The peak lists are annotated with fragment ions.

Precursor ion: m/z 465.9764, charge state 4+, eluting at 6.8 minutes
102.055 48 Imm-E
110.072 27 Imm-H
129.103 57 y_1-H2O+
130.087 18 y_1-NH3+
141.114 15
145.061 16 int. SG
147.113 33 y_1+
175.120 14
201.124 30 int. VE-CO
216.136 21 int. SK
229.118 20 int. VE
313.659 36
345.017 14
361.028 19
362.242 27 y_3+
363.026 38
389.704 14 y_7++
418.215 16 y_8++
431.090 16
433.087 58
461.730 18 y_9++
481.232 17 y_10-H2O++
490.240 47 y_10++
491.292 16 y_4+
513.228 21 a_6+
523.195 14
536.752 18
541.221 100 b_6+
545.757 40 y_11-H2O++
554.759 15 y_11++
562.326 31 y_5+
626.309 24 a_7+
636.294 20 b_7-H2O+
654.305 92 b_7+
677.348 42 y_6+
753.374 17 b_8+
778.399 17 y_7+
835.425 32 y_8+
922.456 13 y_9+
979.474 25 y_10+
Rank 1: MGHSGAIVEGSGTDAESKK [very high, 99%]
Modified residues: none
Molecular formula: C75H125N23O30S
Theoretical neutral mass: 1859.8683 Da
Precursor error: +4.4 ppm
From protein: Succinate--CoA ligase [ADP-forming] subunit alpha, mitochondrial (LSC1, P53598)
Residues: 282-300
Precursor neutral mass: 1859.876 Da
Order taken from the database: M1-A6, S17-K18

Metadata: Species sampled: Saccharomyces cerevisiae. The sample: material: mitochondria; genotype: fmp40 deletion; method: Orbitrap Exploris 480, DDA positive mode. Cleaved with trypsin. The technique used to fragment the peptides was HCD.